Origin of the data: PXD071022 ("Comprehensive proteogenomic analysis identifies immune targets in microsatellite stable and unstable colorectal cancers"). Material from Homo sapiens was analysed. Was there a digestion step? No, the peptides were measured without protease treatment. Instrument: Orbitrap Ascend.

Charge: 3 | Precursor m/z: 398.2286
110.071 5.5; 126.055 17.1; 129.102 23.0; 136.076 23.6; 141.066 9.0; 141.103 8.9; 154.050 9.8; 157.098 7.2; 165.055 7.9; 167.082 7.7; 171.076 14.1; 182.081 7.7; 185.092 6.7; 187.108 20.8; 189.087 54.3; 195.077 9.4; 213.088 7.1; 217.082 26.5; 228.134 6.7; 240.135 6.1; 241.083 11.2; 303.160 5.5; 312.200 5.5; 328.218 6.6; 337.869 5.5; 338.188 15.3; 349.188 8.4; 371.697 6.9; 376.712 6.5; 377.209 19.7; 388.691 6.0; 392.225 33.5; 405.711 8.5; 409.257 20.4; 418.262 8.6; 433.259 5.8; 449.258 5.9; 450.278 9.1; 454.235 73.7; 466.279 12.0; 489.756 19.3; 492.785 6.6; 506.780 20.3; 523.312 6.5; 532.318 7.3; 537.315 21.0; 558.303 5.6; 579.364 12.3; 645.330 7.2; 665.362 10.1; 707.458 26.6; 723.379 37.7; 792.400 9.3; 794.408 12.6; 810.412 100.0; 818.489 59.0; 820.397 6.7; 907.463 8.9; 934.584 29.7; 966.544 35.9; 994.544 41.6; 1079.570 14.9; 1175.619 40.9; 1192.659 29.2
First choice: EEVQKLKRY (prob. 99%)
Formula: C53H89N15O16; Calculated mass: 1191.6612 Da; Error: +2.3 ppm; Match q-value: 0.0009; Protein: Ubiquitin carboxyl-terminal hydrolase isozyme L5 (UCHL5, Q9Y5K5); Protein positions: 273-281
Assigned peaks: {"182.081": "y1", "466.279": "y3", "579.364": "y4", "707.458": "y5", "418.262": "y6^2", "934.584": "y7", "312.200": "y7^3", "532.318": "y8^2", "818.489": "y6-NH3", "523.312": "y8-H2O^2", "241.083": "b2-H2O", "392.225": "precursor-H2O^3", "136.076": "Y immonium"}
Looks chimeric with: SEAPSGESRKF (3+), giving b2 217.082, y4 537.315, y6 723.379, y7 810.412, y8 907.463